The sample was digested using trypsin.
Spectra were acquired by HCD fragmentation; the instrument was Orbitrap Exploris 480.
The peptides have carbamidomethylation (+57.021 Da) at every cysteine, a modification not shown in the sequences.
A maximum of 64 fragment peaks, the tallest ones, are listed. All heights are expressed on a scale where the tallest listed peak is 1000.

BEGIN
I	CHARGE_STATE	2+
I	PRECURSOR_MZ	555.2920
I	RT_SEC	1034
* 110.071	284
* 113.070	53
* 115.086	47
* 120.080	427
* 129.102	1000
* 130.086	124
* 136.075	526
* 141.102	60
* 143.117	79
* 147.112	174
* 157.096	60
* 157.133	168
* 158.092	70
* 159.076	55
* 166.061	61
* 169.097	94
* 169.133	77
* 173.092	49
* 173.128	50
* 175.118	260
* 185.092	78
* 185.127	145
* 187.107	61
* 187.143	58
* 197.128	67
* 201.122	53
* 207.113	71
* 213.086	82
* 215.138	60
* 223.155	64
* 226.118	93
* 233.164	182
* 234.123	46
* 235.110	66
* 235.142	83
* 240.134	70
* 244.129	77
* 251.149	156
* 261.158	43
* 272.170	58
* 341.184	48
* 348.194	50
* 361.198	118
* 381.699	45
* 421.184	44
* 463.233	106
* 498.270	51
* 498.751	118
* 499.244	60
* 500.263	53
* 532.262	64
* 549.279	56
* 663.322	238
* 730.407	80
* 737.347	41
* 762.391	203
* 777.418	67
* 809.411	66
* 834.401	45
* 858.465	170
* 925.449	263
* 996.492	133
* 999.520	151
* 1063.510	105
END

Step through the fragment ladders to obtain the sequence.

The uncharged mass of the precursor at m/z 555.2920 (2+) is 1108.569 Da.

y series, C-terminal end first, starting from the mass of water plus a proton (19.018):
y1 175.118: +156.100 = R
y3 421.184: +246.066 = perhaps D + M (order unknown)
y4 549.279: +128.095 = K
y5 663.322: +114.043 = N
y6 762.391: +99.069 = V
y7 925.449: +163.058 = Y
y8 996.492: +71.043 = A
MH+ exceeds the last y ion by 113.08, corresponding to L/I

b fragments, read from the N-terminus, starting with one proton (1.007):
b2 185.127: +184.120 = perhaps A + L/I (order unknown)
b3 348.194: +163.067 = Y

What the steps support is LAYVNK{246.066}R; they leave the rest open. L = Leu or Ile.

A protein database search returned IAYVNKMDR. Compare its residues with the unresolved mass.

246.066: MD, 246.067 by calculation
Its calculated mass is 1108.570 Da, and the precursor gives 1108.569.

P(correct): 99%
Fragment assignments: [(136.075, "imm Y"), (925.449, "y7"), (175.118, "y1"), (663.322, "y5"), (762.391, "y6"), (157.133, "a2"), (185.127, "b2"), (996.492, "y8"), (498.751, "y8²⁺"), (463.233, "y7²⁺"), (158.092, "y1-NH3"), (549.279, "y4"), (348.194, "b3"), (381.699, "y6²⁺"), (421.184, "y3")]